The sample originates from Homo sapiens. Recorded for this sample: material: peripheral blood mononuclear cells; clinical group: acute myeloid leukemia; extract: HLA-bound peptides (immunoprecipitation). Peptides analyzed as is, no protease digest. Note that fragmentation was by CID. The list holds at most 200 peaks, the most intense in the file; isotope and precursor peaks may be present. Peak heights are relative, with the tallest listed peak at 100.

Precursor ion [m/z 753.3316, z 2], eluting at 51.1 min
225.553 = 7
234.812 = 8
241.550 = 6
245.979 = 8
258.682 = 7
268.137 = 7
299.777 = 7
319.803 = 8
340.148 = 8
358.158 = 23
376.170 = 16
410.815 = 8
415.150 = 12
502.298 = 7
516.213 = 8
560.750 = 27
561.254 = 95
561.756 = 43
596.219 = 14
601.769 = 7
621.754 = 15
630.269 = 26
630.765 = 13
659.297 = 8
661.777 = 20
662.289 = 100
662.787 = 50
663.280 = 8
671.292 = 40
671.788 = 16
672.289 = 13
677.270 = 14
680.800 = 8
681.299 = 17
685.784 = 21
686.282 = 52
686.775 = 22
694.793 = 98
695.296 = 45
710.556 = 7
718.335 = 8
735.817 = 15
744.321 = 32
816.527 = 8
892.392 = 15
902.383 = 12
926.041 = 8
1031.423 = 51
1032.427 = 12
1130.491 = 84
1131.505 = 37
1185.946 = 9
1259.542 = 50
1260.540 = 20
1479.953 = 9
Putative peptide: ADTENKENEVEEV [very strong]
Modified residues: none
Calculated monoisotopic mass: 1504.6529 Da
Mass error: -2.8 ppm
Matched intensity: 45%
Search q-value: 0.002
Protein: SERPINE1 mRNA-binding protein 1 (SERBP1, Q8NC51)
Position in protein: 268-280
Fragment ions: 694.793: b12²⁺ | 1130.491: b10 | 686.282: b12-NH3²⁺ | 1031.423: b9 | 1259.542: b11 | 695.296: b12²⁺+i | 744.321: precursor-H2O²⁺ | 630.269: b11²⁺ | 358.158: y3-H2O | 685.784: b12-H2O²⁺ | 1260.540: b11+i | 376.170: y3 | 621.754: b11-NH3²⁺ | 902.383: b8 | 1032.427: b9+i | 516.213: b9²⁺ | 659.297: b6